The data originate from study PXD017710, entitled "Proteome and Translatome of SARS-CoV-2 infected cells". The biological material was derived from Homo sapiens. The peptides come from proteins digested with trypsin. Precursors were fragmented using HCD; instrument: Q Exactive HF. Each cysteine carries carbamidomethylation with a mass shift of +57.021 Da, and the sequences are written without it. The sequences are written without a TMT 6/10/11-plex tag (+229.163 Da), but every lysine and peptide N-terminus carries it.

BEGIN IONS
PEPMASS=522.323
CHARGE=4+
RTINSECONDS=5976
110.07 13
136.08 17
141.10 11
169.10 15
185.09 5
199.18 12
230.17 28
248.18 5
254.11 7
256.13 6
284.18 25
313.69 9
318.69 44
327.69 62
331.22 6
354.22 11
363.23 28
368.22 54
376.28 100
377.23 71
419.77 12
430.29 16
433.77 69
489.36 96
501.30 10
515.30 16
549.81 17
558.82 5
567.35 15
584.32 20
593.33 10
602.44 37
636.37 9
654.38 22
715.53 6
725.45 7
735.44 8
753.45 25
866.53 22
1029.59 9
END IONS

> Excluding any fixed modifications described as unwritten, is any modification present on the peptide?
No.

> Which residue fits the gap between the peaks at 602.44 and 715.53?
For a gap of 113.09, the match is leucine or isoleucine (L/I), with residue mass 113.08.

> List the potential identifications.
TVHSVLYSSPAILLK
Confidence: 99%

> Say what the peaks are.
imm H: 110.07
imm Y: 136.08
int PA-CO: 141.10
int PA: 169.10
int SP: 185.09
tag ion: 230.17
int SPA: 256.13
b3²⁺: 284.18
b4-H2O²⁺: 318.69
b4²⁺: 327.69
b1: 331.22
b5-H2O²⁺: 368.22
y1: 376.28
b5²⁺: 377.23
b2: 430.29
b6²⁺: 433.77
y2: 489.36
b7²⁺: 515.30
b8-H2O²⁺: 549.81
b8²⁺: 558.82
b3: 567.35
b9-H2O²⁺: 593.33
y3: 602.44
b4-H2O: 636.37
b4: 654.38
y4: 715.53
a5: 725.45
b5-H2O: 735.44
b5: 753.45
b6: 866.53
b7: 1029.59

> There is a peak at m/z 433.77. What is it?
mz=433.77; ion=b6²⁺; description=the first 6 residues (TVHSVL), charge 2+

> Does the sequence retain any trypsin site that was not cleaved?
None.